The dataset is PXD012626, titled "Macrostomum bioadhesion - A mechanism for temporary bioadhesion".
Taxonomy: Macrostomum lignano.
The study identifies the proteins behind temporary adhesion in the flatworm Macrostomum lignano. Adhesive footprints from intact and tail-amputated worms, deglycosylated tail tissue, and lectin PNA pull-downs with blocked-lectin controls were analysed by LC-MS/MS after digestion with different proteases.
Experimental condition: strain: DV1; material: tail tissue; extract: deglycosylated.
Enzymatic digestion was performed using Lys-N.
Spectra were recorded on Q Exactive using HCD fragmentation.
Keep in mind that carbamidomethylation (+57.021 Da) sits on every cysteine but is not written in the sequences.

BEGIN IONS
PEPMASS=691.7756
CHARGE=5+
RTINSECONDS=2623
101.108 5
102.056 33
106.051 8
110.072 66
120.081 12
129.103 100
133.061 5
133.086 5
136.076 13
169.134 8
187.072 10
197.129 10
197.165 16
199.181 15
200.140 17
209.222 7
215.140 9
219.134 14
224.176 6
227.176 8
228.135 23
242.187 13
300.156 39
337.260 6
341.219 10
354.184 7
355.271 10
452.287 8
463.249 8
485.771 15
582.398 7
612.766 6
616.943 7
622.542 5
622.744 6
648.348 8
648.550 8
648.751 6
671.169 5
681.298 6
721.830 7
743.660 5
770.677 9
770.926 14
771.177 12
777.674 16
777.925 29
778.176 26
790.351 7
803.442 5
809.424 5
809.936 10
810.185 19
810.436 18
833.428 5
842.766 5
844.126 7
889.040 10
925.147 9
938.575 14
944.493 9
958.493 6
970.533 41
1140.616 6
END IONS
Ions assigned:
y1+ +S	106.051
y2+ +L	219.134
y9++	463.249
y14++	721.830
y28+++	958.493
b2+ +KL	242.187
b3+ +I	355.271
b5+ +NL	582.398
b17++	889.040
b18++ +V	938.575
b24+++	844.126
b2-H2O+	224.176
b3-H2O+	337.260
b3-H2O++	169.134
b4-NH3+	452.287
a1+	101.108
internal LIN	341.219
imm. E	102.056
imm. H	110.072
ID: KLINLTGPNSIIGRSLVVHADTDDLGRGGHELS, probability 90%
Modifications: none
Monoisotopic mass: 3453.8328 Da
Share of listed intensity explained: 28%
Measured neutral mass: 3453.842 Da
Residues whose order the peaks leave open: K1-L2, N4-L5, T6-V17, A20-D24, L25-E31